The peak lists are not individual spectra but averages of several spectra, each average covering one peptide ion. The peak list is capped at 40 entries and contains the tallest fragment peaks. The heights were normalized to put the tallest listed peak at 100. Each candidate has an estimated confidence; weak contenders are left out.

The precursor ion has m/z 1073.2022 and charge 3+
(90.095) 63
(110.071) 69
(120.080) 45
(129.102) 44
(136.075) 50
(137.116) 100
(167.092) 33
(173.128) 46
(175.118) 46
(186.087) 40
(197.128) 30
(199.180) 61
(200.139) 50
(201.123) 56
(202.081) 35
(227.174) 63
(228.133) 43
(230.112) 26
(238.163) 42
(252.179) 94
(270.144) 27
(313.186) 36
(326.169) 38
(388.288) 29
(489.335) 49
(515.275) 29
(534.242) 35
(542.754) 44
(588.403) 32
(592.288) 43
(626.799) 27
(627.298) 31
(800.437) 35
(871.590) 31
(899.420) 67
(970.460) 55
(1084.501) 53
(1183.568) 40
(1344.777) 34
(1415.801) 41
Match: LLATPSTC[+57.0215]VQFKPHC[+57.0215]SNFTLDTIAPGWR 60%
Ion assignments: 110.071 [immonium H], 227.174 [b2], 199.180 [a2], 175.118 [y1], 120.080 [immonium F], 800.437 [y7], 515.275 [y4]

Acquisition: Biological source: Escherichia coli. Ion dissociation was performed by HCD.